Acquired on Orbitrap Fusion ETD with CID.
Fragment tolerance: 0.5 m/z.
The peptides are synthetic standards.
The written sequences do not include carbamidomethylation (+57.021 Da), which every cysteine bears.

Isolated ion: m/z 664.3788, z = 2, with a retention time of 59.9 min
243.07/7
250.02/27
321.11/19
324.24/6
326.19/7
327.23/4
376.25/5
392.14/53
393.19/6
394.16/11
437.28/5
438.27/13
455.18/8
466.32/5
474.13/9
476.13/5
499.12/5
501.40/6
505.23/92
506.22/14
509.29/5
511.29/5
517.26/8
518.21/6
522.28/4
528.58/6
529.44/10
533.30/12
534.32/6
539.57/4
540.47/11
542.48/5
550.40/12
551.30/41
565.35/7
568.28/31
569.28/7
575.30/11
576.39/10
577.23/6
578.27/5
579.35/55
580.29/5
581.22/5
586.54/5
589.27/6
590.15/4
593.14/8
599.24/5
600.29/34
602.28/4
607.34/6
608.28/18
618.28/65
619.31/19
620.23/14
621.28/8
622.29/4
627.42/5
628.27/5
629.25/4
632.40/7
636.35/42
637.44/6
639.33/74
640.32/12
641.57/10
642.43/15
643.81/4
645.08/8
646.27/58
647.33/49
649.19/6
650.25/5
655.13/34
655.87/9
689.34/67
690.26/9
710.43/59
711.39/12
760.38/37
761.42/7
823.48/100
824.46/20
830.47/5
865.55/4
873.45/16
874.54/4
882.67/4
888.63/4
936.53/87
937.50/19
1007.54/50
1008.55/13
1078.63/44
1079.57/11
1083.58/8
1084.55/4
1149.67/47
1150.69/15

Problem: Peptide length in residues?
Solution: Its length is 13 residues.

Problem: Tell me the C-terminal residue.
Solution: C, cysteine.

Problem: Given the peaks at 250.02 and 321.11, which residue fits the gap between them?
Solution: Delta = 71.09; match: alanine (A) (residue mass 71.04).

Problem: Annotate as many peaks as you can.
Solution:
* 250.02 = y2 +AC
* 321.11 = y3 +A
* 392.14 = y4 +A
* 505.23 = y5 +L
* 618.28 = y6 +L
* 689.34 = y7 +A
* 760.38 = y8 +A
* 873.45 = y9 +L
* 1083.58 = y11 +PL
* 455.18 = b4
* 568.28 = b5 +L
* 639.33 = b6 +A
* 710.43 = b7 +A
* 823.48 = b8 +L
* 936.53 = b9 +L
* 1007.54 = b10 +A
* 1078.63 = b11 +A
* 1149.67 = b12 +A
* 324.24 = b3-18
* 437.28 = b4-18
* 550.40 = b5-18
* 655.13 = precursor-18^2
* 393.19 = y4 iso1
* 506.22 = y5 iso1
* 569.28 = b5 iso1
* 619.31 = y6 iso1
* 640.32 = b6 iso1
* 690.26 = y7 iso1
* 711.39 = b7 iso1
* 761.42 = y8 iso1
* 824.46 = b8 iso1
* 874.54 = y9 iso1
* 937.50 = b9 iso1
* 1008.55 = b10 iso1
* 1079.57 = b11 iso1
* 1084.55 = y11 iso1
* 1150.69 = b12 iso1

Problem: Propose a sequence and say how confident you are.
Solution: MLPLLAALLAAAC, probability 99%